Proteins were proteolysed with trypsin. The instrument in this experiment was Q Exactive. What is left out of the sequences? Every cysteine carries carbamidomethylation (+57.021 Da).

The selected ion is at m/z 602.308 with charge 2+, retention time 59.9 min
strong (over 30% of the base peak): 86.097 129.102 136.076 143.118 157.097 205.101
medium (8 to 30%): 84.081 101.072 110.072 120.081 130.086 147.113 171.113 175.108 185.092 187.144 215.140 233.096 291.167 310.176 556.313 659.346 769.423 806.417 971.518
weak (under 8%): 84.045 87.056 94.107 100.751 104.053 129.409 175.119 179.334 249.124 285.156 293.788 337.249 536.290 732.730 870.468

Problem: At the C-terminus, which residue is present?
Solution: The residue is lysine (K).

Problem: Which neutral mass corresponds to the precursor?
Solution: By the relation M = (m/z − 1.00728) × 2, M is 1202.601 Da.

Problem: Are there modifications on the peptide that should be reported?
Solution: No reportable modification.

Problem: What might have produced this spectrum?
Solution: {"TMTTGGVFVYK": "99%"}

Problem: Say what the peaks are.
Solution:
* 84.081 = Imm-K-NH3
* 104.053 = Imm-M
* 120.081 = Imm-F
* 129.102 = y1-H2O
* 130.086 = y1-NH3
* 136.076 = Imm-Y
* 147.113 = y1
* 205.101 = a2
* 233.096 = b2
* 310.176 = y2
* 556.313 = y4
* 769.423 = y7
* 870.468 = y8
* 971.518 = y9